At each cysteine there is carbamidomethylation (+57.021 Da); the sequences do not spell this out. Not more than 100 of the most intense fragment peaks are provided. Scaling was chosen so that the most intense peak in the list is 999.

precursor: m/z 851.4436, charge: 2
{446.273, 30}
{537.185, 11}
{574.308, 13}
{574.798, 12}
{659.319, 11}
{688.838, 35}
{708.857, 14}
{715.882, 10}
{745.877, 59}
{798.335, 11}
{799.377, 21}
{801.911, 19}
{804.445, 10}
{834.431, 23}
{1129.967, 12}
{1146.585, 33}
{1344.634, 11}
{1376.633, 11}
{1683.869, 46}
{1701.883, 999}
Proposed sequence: VLIDDGGEVSRDWLK
How sure: 0.90
Modified residues: none
Elemental formula: C75H120N20O25
Calculated mass: 1700.8733 Da
Cleavages seen: 6 of 14
Observed mass: 1700.873 Da
Ion assignments: 446.273 is y3, 688.838 is y12++, 799.377 is b8, 801.911 is y14++, 804.445 is y6, 1146.585 is y10, 1376.633 is y12, 1701.883 is precursor

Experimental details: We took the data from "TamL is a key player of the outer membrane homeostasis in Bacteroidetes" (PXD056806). The sample material stems from Flavobacterium johnsoniae. Experimental condition: medium: CYE medium. Proteolysis: trypsin. Mass spectrometer used: timsTOF Pro.